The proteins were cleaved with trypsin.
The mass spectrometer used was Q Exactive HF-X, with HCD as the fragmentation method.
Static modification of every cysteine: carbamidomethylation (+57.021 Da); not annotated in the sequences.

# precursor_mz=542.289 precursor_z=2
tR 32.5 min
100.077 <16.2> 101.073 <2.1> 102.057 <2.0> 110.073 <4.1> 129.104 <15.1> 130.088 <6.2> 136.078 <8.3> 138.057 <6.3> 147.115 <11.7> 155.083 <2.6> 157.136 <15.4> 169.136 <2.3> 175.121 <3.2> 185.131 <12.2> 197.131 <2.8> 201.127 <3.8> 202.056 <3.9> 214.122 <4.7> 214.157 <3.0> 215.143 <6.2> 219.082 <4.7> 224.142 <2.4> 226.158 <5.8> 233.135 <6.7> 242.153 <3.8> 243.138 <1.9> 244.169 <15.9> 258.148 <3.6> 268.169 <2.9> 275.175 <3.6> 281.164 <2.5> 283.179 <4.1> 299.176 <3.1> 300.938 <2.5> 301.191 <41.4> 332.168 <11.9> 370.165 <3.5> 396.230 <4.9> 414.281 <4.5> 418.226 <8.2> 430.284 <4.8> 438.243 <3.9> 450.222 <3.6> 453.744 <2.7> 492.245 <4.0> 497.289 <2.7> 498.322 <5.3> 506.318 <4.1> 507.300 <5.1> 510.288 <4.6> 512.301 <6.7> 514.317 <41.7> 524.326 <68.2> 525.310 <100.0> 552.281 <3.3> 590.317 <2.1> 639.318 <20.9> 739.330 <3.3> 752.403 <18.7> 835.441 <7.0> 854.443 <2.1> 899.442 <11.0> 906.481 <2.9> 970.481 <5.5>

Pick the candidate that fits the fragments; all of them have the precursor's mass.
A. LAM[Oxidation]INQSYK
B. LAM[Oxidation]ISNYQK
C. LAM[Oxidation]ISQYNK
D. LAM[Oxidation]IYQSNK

Selected: B, LAM[Oxidation]ISNYQK.

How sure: 0.99
Assigned peaks: 101.07 (Imm-Q), 129.10 (y_1-18), 130.09 (y_1-17), 136.08 (Imm-Y), 147.12 (y_1), 157.14 (a_2), 185.13 (b_2), 258.15 (y_2-17), 268.17 (b_3-64), 275.18 (y_2), 332.17 (b_3), 418.23 (y_7-64^2), 438.24 (y_3), 450.22 (y_7^2), 510.29 (precursor-64^2), 552.28 (y_4), 639.32 (y_5), 752.40 (y_6), 835.44 (y_7-64), 899.44 (y_7), 906.48 (y_8-64), 970.48 (y_8)